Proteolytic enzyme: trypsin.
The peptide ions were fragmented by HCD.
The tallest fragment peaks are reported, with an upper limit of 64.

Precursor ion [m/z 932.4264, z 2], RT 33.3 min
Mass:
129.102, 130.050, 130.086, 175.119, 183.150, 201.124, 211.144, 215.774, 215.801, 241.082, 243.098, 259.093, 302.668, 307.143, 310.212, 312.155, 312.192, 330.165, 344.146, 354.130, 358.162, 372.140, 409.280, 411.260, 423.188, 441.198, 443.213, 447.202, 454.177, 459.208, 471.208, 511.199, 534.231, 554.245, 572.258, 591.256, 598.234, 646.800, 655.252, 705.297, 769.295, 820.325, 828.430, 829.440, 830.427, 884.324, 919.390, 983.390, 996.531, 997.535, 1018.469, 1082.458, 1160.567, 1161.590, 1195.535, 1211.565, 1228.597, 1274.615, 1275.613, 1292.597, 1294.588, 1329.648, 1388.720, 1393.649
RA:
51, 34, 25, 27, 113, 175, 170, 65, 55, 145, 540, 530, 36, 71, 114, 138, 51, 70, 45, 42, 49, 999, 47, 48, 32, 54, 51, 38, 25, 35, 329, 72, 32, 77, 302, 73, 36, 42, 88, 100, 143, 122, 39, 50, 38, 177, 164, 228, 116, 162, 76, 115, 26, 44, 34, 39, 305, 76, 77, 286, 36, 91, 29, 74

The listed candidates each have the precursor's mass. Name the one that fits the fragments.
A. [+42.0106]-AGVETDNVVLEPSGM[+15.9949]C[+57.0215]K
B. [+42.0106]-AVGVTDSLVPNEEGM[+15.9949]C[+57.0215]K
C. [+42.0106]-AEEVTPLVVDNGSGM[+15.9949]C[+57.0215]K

C, i.e. [+42.0106]-AEEVTPLVVDNGSGM[+15.9949]C[+57.0215]K.

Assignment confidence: 99%
Fragment ions:
y2 307.143
y3 454.177
y4 511.199
y5 598.234
y6 655.252
y7 769.295
y8 884.324
y9 983.390
y10 1082.458
y11 1195.535
y12 1292.597
y12^2+ 646.800
y13 1393.649
b2 243.098
b3 372.140
b4 471.208
b5 572.258
y1-H2O 129.102
y1-NH3 130.086
y4-CH4SO 447.202
y5-CH4SO 534.231
y6-CH4SO 591.256
y7-CH4SO 705.297
y8-CH4SO 820.325
y9-CH4SO 919.390
y12-CH4SO 1228.597
y13-CH4SO 1329.648
b3-H2O 354.130
b5-H2O 554.245
a3 344.146
a4 443.213
internal PL-CO 183.150
internal VT 201.124
internal PL 211.144
internal EE-H2O 241.082
internal EE 259.093
internal PLV 310.212
internal EVT-H2O 312.155
internal TPL 312.192
internal EVT 330.165
internal EEV 358.162
internal PLVV 409.280
internal VTPL 411.260
internal EEVT 459.208